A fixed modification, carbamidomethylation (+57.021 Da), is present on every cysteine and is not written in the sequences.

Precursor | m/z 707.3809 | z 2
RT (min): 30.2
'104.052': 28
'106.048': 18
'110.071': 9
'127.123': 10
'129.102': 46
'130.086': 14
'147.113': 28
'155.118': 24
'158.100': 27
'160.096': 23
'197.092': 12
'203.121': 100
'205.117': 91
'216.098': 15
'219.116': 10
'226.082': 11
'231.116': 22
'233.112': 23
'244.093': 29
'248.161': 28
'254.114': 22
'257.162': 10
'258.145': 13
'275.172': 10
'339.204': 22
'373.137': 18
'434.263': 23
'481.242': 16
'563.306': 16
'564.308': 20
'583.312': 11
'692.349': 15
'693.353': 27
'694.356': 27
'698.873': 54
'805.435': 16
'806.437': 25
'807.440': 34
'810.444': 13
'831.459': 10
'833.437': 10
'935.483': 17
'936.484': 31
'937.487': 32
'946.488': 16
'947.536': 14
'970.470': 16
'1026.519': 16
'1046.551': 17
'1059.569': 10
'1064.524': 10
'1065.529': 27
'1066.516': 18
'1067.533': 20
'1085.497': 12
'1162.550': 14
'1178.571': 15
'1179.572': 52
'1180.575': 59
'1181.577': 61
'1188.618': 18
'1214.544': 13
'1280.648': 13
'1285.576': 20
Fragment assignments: a1 (127.123); y1-H2O (129.102); y1-NH3 (130.086); y1 (147.113); b1 (155.118); y2-H2O (257.162); y2-NH3 (258.145); y2 (275.172); b5 (583.312); p-NH3++ (698.873); b7 (810.444); y7 (831.459); y8 (946.488); b9 (1026.519); y9 (1059.569); y10 (1188.618)
Possible sequences:
- [Delta:H(2)C(2)]-KAEIDVQSELQK | 55%
Observed mass: 1412.747 Da

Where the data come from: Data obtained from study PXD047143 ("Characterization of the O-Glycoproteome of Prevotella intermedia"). Sampled organism(s): Prevotella intermedia ATCC 25611 = DSM 20706. Sample details: strain: ATCC 25611. Digestion of the proteins employed trypsin. Run on Orbitrap Fusion Lumos.